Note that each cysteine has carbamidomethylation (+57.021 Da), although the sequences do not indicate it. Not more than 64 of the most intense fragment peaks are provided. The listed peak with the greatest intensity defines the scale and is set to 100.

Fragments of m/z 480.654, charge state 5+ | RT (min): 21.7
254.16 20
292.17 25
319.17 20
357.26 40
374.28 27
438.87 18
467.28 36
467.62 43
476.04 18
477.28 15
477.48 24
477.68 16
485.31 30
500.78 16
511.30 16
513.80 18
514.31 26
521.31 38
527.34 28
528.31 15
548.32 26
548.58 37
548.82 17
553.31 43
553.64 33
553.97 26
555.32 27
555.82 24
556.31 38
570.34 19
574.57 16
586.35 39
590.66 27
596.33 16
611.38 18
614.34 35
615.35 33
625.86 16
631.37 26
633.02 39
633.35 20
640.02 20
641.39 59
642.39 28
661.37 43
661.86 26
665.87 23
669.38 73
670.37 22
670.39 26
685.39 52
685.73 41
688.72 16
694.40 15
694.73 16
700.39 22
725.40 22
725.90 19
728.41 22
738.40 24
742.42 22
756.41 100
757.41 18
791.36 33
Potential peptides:
  SRLQEKEELRELNDRLAHY (0.99)
Elemental formula: C102H167N33O34
Order taken from the database: S1-L3, L9-L12, N13-A17, H18-Y19
Marked peaks:
y2 319.17
y13 3+ 553.64
b3 357.26
b4 485.31
b5 614.34
b6 742.42
b8 2+ 500.78
b12 2+ 756.41
y5-H2O 641.39
b6-NH3 725.40
b5-H2O or y14 3+ 596.33
y5-H2O isotope 642.39

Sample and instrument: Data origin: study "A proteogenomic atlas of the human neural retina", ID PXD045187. Organism: Homo sapiens. Sample details: material: neural retina; clinical group: healthy (no visual impairment). Protein cleavage by chymotrypsin. The mass spectrometer was timsTOF Pro 2. The fragment scans are low resolution (about ±0.5 m/z).